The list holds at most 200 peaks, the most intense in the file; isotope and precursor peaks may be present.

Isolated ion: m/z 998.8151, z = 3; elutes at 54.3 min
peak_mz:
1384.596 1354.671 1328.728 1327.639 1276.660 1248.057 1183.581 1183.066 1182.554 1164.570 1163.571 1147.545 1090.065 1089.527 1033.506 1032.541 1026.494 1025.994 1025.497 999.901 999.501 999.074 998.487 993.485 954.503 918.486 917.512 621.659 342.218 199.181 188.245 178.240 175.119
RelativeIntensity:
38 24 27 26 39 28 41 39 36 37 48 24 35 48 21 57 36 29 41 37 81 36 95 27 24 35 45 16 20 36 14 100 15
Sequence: ILDASMADKGEITGMYLMDTEGQIITR with a sodium ion in place of a proton (+21.982 Da) (unlocalised)
Estimated probability: 40%
Neutral mass: 2993.423 Da
Peaks accounted for:
- 175.119: y1
- 199.181: a2
- 917.512: y8
- 1025.497: y18^2
- 1025.994: y18^2 13C
- 1026.494: y18^2 13C2
- 1032.541: y9
- 1089.527: y19^2
- 1163.571: y10
- 1164.570: y10 13C
- 1182.554: y21^2
- 1183.066: y21^2 13C
- 1276.660: y11

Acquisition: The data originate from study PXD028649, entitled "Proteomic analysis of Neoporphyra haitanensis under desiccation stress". Taxonomy: Pyropia haitanensis. Experimental condition: material: thalli; treatment: hydrated (control). The protein sample was treated with trypsin for digestion. The measurements used Orbitrap Fusion Lumos as the mass spectrometer and HCD for fragmentation.